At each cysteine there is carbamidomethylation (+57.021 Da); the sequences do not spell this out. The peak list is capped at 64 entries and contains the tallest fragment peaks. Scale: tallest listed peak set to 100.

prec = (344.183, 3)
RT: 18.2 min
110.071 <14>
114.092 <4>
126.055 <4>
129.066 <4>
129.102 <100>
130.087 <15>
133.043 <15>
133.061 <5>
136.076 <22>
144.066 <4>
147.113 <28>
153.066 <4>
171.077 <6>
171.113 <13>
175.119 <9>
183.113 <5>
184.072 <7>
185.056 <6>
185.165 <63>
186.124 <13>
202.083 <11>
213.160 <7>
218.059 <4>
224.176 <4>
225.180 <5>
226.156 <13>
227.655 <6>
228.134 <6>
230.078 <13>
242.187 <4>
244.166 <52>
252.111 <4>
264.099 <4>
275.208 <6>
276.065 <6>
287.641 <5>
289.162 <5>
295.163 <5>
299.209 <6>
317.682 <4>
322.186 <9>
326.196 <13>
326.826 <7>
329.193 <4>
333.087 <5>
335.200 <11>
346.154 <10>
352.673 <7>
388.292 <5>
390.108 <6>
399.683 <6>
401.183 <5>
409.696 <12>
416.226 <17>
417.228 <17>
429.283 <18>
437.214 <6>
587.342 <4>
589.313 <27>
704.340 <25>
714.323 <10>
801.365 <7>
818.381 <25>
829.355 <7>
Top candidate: VINDCGKPK (99%)
Share of listed intensity explained: 58%
Cleavages seen: 6 of 8
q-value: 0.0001
Observed mass: 1029.527 Da
Order not shown by the fragments: V1-I2, G6-K7
Marked peaks:
129.102 → y1-H2O
130.087 → y1-NH3
133.043 → immonium C(cam)
147.113 → y1
185.165 → a2
213.160 → b2
226.156 → y2-H2O
244.166 → y2
295.163 → y5 2+
299.209 → a3
333.087 → internal DCG
346.154 → internal CGK
352.673 → y6 2+
390.108 → internal NDC
401.183 → y7-NH3 2+
409.696 → y7 2+
429.283 → y4
589.313 → y5
704.340 → y6
801.365 → y7-NH3
818.381 → y7

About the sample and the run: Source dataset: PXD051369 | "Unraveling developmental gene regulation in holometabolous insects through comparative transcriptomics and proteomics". Organism: Bombyx mori. The sample: material: whole animal; time: egg, freshly laid (white); stage: egg. Digested with trypsin. Which instrument and fragmentation? Orbitrap Exploris 480 and HCD.